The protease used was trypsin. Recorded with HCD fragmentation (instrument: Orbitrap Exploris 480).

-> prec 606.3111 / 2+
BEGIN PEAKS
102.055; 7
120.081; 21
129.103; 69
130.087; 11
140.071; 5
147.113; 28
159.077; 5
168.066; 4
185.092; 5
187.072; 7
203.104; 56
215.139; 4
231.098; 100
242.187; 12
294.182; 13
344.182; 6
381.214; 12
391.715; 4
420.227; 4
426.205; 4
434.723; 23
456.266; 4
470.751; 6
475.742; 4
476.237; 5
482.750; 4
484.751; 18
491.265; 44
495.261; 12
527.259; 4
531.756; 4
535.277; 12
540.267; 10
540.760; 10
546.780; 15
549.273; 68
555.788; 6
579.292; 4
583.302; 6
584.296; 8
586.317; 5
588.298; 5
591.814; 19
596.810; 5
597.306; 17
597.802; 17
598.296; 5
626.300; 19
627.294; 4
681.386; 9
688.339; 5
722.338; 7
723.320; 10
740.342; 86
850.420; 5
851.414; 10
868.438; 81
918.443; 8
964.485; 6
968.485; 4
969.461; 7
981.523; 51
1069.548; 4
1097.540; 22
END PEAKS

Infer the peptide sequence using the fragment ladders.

The precursor appears at m/z 606.3111 with charge 2+; its neutral mass is 1210.608 Da.

y ladder, starting at 19.018 for water plus a proton, read from the C-terminus:
y1 147.113: +128.095 = K
y2 294.182: +147.069 = F
y3 381.214: +87.032 = S
y4 495.261: +114.047 = N
y5 626.300: +131.039 = M
y6 740.342: +114.042 = N
y7 868.438: +128.096 = K
y8 981.523: +113.085 = L/I
Step from the final y ion to the whole peptide (MH+): 230.09 = a gap that may be E + T, or M + V (this step gives no order)

b series | from N-terminus | start H+ (1.007):
b2 231.098: +230.091 = a gap that may be E + T, or M + V (this step gives no order)
b3 344.182: +113.084 = L/I
b5 586.317: +242.135 = a gap that may be E + L/I, or K + N (this step gives no order)
b(n) 918.443: +332.126 = an unassigned stretch
MH+ - H2O - last b ion: 275.16 = a gap that may be F + K (this step gives no order)

These singly charged ions give only part of the sequence: [230.091 Da]LKNMNSFK. Each L may be isoleucine.

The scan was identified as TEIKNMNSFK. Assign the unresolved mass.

230.091: TE, 230.090 by calculation
Its calculated mass is 1210.602 Da, and the precursor gives 1210.608.

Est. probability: 0.99
Assigned peaks: 231.098 (b2); 740.342 (y6); 868.438 (y7); 129.103 (y1-H2O); 203.104 (a2); 981.523 (y8); 491.265 (y8²⁺); 147.113 (y1); 434.723 (y7²⁺); 120.081 (immonium F); 626.300 (y5); 597.802 (p-NH3²⁺); 597.306 (p-H2O²⁺); 546.780 (y9-H2O²⁺); 294.182 (y2); 495.261 (y4); 381.214 (y3); 242.187 (int IK); 130.087 (y1-NH3); 851.414 (y7-NH3); 723.320 (y6-NH3); 918.443 (b8); 722.338 (y6-H2O); 102.055 (immonium E); 555.788 (y9²⁺); 344.182 (b3); 586.317 (b5); 850.420 (y7-H2O); 426.205 (y7-NH3²⁺); 482.750 (y8-NH3²⁺)